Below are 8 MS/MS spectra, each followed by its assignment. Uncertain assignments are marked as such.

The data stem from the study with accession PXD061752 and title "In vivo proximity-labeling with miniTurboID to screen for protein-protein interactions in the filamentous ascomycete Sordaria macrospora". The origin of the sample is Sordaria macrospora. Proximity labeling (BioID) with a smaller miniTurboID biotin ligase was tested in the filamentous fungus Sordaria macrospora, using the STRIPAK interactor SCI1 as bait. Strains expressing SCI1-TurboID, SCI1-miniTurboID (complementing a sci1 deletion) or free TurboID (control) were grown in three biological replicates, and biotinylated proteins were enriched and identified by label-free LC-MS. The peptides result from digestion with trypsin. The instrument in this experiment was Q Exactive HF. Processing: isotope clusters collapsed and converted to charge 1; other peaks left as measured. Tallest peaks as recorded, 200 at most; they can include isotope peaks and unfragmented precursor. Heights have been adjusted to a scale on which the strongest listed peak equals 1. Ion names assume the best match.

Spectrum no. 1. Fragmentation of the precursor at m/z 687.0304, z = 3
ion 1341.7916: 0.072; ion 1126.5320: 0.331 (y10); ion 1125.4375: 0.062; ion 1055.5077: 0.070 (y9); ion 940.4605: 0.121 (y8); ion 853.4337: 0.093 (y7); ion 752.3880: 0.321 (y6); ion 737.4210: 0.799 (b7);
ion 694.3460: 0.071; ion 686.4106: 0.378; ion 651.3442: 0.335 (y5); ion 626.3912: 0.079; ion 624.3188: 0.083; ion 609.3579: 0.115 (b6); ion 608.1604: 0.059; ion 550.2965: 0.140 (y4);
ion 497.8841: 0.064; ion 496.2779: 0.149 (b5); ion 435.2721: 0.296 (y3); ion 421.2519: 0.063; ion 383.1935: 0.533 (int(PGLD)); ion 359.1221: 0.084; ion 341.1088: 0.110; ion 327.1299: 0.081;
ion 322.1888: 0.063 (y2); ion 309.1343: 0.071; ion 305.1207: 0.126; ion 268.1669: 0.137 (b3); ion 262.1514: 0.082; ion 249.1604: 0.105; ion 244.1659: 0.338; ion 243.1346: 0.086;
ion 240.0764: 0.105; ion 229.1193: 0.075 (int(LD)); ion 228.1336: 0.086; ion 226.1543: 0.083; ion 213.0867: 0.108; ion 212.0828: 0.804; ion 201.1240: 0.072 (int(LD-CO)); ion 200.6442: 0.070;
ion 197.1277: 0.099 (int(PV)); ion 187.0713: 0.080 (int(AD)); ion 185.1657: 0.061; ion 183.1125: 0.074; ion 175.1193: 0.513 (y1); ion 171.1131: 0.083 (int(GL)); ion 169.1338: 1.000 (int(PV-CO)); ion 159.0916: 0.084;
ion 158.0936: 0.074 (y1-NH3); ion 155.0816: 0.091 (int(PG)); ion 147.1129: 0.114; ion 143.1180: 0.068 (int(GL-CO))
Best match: IPGLDIQPVADSTTTDLFR
Estimated confidence: 99%
Other candidates: n/a
PTMs: none
Precursor mass error: +2.9 ppm
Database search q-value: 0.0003
Taxon: Sordaria macrospora
Measured neutral mass: 2058.069 Da

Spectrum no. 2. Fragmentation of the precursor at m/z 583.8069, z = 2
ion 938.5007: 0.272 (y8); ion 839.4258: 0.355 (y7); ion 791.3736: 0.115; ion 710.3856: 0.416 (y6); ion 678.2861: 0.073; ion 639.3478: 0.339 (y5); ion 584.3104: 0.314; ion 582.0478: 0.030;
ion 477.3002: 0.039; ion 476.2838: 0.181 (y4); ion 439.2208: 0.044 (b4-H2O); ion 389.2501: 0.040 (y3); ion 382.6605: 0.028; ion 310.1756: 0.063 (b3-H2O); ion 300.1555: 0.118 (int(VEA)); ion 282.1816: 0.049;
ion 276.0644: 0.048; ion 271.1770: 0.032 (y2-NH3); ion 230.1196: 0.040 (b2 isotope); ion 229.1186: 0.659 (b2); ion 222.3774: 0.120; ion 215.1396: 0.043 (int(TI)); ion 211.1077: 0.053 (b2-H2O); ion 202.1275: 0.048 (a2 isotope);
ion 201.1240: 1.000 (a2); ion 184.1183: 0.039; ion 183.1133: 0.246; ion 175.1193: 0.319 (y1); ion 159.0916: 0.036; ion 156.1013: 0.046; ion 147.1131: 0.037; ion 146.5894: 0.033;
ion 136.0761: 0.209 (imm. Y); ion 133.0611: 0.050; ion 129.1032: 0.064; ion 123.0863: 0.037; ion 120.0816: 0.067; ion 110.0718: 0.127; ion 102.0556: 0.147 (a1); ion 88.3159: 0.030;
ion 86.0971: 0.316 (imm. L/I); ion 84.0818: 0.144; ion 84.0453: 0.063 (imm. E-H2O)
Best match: EVVEAYSTIR
Estimated confidence: 99%
Other candidates: n/a
PTMs: none
Precursor mass error: +1.2 ppm
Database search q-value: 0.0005
Taxon: Sordaria macrospora
Measured neutral mass: 1165.599 Da

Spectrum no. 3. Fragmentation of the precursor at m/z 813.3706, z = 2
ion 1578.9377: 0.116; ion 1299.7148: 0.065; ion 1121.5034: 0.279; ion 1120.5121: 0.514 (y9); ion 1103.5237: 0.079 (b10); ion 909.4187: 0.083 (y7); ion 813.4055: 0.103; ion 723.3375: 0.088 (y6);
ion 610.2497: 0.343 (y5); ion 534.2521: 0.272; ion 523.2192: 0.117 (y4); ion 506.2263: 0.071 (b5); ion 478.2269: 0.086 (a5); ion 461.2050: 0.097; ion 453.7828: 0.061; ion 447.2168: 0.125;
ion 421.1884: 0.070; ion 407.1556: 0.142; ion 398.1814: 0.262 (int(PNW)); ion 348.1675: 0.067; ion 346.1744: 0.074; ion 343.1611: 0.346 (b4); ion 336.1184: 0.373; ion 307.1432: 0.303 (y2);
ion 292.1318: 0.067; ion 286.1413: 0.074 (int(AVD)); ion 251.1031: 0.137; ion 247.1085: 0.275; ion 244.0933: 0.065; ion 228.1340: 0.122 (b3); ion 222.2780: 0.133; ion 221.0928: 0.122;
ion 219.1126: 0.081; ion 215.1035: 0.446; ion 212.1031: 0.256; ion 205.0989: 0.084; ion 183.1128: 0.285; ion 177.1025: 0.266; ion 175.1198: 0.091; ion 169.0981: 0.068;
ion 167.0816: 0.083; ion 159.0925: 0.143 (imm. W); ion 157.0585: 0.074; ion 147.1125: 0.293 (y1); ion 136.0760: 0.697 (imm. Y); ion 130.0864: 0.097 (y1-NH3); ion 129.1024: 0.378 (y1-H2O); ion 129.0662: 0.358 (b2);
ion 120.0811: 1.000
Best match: GAVDYPNWLSSEC[Carbamidomethyl]K
Estimated confidence: 99%
Other candidates: n/a
PTMs: carbamidomethylation on C13
Precursor mass error: +4.6 ppm
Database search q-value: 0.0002
Measured neutral mass: 1624.727 Da

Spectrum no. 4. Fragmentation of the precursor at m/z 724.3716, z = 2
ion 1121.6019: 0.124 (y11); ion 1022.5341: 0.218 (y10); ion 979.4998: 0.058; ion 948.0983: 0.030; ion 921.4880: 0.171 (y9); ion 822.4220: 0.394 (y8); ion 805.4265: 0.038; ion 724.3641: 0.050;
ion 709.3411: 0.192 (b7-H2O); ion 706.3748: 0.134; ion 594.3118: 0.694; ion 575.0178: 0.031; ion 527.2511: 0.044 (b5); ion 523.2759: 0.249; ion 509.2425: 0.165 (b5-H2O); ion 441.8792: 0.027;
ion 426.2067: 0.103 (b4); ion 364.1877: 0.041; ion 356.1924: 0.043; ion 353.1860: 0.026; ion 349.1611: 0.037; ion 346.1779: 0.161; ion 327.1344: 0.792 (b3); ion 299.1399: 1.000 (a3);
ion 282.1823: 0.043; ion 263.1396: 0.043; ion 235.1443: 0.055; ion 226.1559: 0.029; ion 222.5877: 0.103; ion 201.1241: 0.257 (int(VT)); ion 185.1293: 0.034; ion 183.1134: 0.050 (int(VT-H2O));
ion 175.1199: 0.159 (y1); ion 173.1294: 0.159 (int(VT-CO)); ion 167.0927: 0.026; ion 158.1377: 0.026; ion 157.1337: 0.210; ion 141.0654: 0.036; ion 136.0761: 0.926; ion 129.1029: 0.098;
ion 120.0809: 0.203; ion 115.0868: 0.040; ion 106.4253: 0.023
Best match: [Gln->pyro-Glu]-QQSVTVTTTSISGR
Estimated confidence: 45%
Other candidates: [Gln->pyro-Glu]-QQSVVTTTTSISGR (30%); something else (25%)
Measured neutral mass: 1446.729 Da

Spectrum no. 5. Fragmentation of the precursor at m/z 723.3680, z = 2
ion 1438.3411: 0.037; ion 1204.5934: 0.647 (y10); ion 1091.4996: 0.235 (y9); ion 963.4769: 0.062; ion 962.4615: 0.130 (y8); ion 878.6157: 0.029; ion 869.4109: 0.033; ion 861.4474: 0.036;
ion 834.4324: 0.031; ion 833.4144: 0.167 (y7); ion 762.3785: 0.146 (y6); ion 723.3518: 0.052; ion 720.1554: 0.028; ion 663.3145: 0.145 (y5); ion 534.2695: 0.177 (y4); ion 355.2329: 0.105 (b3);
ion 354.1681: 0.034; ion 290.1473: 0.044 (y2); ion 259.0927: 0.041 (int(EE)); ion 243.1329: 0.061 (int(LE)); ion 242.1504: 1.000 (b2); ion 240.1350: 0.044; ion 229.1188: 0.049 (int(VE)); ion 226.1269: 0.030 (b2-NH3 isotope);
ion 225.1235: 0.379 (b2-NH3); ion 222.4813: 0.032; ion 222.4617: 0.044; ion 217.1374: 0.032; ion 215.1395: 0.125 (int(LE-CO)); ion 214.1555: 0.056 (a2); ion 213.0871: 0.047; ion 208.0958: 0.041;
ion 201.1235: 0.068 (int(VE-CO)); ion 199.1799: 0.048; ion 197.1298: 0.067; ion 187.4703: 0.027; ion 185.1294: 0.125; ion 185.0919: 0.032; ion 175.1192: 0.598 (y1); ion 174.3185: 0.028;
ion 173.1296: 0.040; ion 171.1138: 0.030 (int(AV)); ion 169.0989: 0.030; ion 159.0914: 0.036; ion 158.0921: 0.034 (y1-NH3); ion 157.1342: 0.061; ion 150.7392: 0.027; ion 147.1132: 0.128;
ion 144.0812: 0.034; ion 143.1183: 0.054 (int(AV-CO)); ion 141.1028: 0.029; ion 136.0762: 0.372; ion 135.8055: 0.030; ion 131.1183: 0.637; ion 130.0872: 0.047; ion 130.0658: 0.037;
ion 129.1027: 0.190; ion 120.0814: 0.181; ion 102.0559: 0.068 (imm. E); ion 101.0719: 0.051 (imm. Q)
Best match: IQLEEAVEMIDR
Estimated confidence: 99%
Other candidates: n/a
PTMs: none
Precursor mass error: -1.2 ppm
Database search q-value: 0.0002
Taxon: Sordaria macrospora
Measured neutral mass: 1444.721 Da

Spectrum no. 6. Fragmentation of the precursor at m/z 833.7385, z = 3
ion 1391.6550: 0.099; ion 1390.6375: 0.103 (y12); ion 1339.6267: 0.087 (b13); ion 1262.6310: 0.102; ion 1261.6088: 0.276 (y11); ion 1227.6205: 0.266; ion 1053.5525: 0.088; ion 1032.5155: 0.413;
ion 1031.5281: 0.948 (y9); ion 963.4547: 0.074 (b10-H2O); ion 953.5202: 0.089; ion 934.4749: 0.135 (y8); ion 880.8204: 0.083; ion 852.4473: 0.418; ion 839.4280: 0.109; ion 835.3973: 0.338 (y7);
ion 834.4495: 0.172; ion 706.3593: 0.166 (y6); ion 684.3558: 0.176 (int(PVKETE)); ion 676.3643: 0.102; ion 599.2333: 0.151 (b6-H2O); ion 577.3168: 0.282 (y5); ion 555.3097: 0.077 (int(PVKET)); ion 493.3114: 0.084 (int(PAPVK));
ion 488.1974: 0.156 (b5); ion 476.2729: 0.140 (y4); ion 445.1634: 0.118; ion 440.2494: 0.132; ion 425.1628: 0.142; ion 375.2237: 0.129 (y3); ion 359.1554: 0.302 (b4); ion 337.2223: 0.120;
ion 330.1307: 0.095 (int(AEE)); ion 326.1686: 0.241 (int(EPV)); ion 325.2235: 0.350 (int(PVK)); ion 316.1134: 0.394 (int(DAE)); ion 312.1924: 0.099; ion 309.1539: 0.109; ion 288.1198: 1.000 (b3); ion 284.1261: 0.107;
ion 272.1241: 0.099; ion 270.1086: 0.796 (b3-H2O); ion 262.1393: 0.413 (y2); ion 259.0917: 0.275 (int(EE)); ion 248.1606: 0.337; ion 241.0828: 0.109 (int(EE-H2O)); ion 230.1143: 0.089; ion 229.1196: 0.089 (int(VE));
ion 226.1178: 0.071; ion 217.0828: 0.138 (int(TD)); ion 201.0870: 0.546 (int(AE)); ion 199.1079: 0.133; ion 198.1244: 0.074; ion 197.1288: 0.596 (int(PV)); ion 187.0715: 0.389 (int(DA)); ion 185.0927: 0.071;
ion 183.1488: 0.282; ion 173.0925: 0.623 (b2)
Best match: ATDAEEPAPVKETEPVEETTLDK
Estimated confidence: 99%
Other candidates: n/a
PTMs: none
Precursor mass error: +1.0 ppm
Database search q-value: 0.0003
Taxon: Sordaria macrospora
Measured neutral mass: 2498.194 Da

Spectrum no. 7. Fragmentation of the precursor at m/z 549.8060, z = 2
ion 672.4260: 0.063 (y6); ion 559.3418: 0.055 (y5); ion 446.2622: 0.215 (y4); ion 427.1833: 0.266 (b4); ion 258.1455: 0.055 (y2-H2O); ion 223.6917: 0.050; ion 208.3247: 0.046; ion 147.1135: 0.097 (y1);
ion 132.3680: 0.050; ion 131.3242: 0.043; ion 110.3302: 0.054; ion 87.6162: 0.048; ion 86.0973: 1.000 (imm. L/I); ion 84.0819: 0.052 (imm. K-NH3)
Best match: [Gln->pyro-Glu]-QSIDLIGIEK
Estimated confidence: 90%
Other candidates: n/a
PTMs: cyclisation to pyroglutamate on the N-terminus
Precursor mass error: +0.6 ppm
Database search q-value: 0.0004
Taxon: Sordaria macrospora
Measured neutral mass: 1097.597 Da

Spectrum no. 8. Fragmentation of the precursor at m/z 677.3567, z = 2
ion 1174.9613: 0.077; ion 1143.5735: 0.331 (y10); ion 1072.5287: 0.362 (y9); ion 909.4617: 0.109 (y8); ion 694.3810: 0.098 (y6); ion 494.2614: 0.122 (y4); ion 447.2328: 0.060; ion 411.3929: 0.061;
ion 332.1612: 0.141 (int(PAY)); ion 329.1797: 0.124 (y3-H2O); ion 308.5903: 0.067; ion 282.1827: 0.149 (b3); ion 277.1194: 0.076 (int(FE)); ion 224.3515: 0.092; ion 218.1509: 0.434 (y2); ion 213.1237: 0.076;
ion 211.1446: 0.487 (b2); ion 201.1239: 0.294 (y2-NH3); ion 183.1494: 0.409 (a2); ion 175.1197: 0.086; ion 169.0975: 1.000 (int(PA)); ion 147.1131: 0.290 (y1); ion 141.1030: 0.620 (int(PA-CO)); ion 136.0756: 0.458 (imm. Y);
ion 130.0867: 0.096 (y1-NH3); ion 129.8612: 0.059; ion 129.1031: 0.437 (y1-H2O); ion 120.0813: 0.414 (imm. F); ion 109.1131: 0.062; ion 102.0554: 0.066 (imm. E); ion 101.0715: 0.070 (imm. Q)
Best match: LPAYSQSLFEAK
Estimated confidence: 99%
Other candidates: n/a
PTMs: none
Precursor mass error: +0.9 ppm
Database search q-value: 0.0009
Taxon: Sordaria macrospora
Measured neutral mass: 1352.699 Da